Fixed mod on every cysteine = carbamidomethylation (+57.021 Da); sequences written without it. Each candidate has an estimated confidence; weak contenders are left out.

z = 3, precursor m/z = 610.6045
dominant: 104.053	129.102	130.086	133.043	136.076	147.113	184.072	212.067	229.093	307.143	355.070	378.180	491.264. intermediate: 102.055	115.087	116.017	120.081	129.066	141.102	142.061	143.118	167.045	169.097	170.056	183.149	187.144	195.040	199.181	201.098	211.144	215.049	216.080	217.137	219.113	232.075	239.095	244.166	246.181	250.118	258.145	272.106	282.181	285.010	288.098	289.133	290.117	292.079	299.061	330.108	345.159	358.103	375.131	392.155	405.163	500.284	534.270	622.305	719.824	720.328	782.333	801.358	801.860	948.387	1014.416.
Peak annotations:
147.113,y1
307.143,y2
378.180,y3
491.264,y4
622.305,y5
782.333,y6
719.824,y11 2+
801.358,y12 2+
229.093,b2
392.155,b3
129.102,y1-H2O
130.086,y1-NH3
289.133,y2-H2O
290.117,y2-NH3
212.067,b2-NH3
375.131,b3-NH3
201.098,a2
232.075,int. AC
292.079,int. CM
345.159,int. LAC
405.163,int. CML
102.055,imm E
104.053,imm M
133.043,imm C(cam)
136.076,imm Y
720.328,y11 2+ isotope
801.860,y12 2+ isotope
What it could be: {"NNYLREEECMLACK": "99%"}
Modifications: only the fixed ones; Mass error: +0.6 ppm; Matched intensity: 64%; Bond coverage: 8 of 13; Protein's organism: Mus musculus; Precursor neutral mass: 1828.792 Da

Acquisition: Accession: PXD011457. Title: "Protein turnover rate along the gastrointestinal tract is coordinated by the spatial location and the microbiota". Sample origin: Mus musculus. Digestion protease: trypsin. Fragmentation = HCD.